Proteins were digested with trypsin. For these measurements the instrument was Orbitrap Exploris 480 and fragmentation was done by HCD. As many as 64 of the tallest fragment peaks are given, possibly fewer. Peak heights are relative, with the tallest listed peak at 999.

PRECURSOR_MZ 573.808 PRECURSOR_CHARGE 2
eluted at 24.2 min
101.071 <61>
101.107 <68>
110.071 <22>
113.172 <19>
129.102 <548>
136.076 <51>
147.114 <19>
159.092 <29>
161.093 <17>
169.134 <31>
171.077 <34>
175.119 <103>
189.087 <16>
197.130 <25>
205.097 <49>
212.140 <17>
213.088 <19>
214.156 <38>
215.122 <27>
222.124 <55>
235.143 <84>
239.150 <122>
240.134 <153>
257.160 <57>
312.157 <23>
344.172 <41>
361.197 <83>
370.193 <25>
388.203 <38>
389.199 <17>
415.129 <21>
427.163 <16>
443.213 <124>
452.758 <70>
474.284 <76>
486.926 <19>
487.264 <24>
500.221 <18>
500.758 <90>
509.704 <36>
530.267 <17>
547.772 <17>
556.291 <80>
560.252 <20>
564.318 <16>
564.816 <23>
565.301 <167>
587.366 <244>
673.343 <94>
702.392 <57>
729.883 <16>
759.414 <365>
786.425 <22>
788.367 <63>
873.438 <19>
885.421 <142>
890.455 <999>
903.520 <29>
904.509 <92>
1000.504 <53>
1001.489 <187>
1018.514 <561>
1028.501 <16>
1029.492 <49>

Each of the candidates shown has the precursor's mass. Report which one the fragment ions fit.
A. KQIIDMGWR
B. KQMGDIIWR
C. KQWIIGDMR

B

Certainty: 0.99
Marked peaks: 101.07 imm. Q; 101.11 a_1+; 159.09 imm. W; 175.12 y_1+; 239.15 b_2-H2O+; 240.13 b_2-NH3+; 257.16 b_2+; 344.17 y_2-NH3+; 361.20 y_2+; 370.19 b_3-H2O+; 388.20 b_3+; 474.28 y_3+; 500.76 y_8-H2O++; 560.25 b_5+; 565.30 prec-NH3++; 587.37 y_4+; 673.34 b_6+; 702.39 y_5+; 759.41 y_6+; 786.43 b_7+; 873.44 y_7-NH3+; 890.46 y_7+; 1000.50 y_8-H2O+; 1001.49 y_8-NH3+; 1018.51 y_8+